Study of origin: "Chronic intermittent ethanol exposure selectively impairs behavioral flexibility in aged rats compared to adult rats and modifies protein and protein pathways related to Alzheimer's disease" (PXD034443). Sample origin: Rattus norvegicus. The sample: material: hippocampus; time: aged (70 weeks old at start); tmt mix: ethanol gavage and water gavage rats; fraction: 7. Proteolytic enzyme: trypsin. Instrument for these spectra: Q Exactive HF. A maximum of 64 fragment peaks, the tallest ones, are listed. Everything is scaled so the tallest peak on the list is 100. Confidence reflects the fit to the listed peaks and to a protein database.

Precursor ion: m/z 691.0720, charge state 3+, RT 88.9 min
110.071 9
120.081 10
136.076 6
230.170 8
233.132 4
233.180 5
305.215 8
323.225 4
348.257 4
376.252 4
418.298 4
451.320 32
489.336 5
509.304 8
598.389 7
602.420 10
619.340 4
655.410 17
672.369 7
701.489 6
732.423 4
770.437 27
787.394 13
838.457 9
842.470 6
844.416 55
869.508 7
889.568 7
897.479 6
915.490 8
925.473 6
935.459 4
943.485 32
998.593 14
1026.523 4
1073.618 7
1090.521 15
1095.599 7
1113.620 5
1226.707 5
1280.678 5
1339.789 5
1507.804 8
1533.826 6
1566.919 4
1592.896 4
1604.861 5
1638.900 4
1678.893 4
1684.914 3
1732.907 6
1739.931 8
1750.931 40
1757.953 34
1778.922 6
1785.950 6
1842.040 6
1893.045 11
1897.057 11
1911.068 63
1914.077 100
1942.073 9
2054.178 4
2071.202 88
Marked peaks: no assignments
Best candidate: not identified
Precursor neutral mass: 2070.194 Da